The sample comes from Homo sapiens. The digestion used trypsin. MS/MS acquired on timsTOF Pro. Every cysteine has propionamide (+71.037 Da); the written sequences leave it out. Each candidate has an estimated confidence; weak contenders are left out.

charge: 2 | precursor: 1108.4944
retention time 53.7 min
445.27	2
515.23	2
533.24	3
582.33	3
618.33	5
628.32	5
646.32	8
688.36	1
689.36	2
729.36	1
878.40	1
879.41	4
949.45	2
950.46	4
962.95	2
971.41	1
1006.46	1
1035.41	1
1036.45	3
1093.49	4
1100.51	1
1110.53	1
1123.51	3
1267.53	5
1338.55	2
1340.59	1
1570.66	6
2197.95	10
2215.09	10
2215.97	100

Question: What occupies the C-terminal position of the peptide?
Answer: The residue is lysine (K).

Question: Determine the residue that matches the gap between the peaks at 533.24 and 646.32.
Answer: The match is leucine or isoleucine (L/I): gap 113.08, residue mass 113.08.

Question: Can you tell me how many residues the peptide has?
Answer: The peptide has 20 residues.

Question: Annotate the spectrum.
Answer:
y4: 445.27
y6 +NE: 688.36
y10: 1093.49
y12 +AC: 1338.55
y14 +TM: 1570.66
y17(2+) +QLI: 962.95
y18(2+) +S: 1006.46
b5: 533.24
b6 +I: 646.32
b8 +TM: 878.40
b9 +A: 949.45
b10 +C: 1123.51
b12 +GS: 1267.53
b5-18: 515.23
b6-64: 582.33
b6-18: 628.32
b7-18: 729.36
a6: 618.33
prec: 2215.97

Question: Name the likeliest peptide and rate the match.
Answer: GM[+15.9949]SQLITMACGSCSNENALK
Confidence: 99%

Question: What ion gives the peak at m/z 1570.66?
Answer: m/z 1570.66 = y14; the last 14 residues (TMACGSCSNENALK), charge 1+.

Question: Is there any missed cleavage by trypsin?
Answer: It has none.

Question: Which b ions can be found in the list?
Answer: b5, b6, b8, b9, b10 and b12.